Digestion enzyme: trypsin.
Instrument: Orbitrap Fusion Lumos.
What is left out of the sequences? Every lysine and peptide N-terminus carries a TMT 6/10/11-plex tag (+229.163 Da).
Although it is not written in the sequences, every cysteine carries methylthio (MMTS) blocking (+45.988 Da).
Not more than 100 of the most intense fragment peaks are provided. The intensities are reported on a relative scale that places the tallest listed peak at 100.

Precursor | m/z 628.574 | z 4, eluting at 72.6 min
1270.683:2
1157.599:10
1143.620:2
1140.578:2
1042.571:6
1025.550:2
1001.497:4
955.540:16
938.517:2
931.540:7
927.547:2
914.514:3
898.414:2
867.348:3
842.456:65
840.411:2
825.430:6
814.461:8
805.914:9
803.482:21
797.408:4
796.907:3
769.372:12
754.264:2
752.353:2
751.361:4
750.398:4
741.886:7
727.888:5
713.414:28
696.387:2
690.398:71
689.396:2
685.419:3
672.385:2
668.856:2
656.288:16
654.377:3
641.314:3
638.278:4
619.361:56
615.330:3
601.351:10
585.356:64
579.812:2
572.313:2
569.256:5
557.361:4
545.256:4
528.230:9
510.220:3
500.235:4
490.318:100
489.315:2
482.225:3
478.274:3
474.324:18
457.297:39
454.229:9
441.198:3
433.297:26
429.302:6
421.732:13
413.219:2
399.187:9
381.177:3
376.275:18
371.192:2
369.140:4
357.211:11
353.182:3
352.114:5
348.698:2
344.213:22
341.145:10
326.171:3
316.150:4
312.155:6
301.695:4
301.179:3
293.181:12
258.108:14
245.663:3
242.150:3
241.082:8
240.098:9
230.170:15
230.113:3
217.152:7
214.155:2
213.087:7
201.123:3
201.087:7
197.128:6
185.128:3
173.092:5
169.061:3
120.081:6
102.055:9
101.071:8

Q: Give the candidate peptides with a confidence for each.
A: NLQQEISDLT(ph)EQIAEGGK - high

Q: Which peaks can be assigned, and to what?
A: Q immonium 101.071 | E immonium 102.055 | internal AE-CO 173.092 | internal IA 185.128 | internal AE 201.087 | internal IS 201.123 | internal LQ-CO 214.155 | y2++ 217.152 | internal QE-CO 230.113 | whole tag 230.170 | internal QE-H2O 240.098 | internal LQ 242.150 | y3++ 245.663 | internal QE 258.108 | y4-H2O++ 301.179 | internal ISD 316.150 | b1 344.213 | internal QEI-H2O 353.182 | internal QEI 371.192 | y1 376.275 | a2 429.302 | y2 433.297 | b2 457.297 | y3 490.318 | a3 557.361 | y9-H3PO4++ 572.313 | b3 585.356 | y4-H2O 601.351 | y4 619.361 | y5-H2O 672.385 | a4 685.419 | y5 690.398 | b4-NH3 696.387 | b4 713.414 | y6 803.482 | a5 814.461 | b5-NH3 825.430 | b5 842.456 | y7-NH3 914.514 | a6 927.547 | y7 931.540 | b6-NH3 938.517 | b6 955.540 | b7-NH3 1025.550 | b7 1042.571 | b8-NH3 1140.578 | y9-H3PO4 1143.620 | b8 1157.599 | b9 1270.683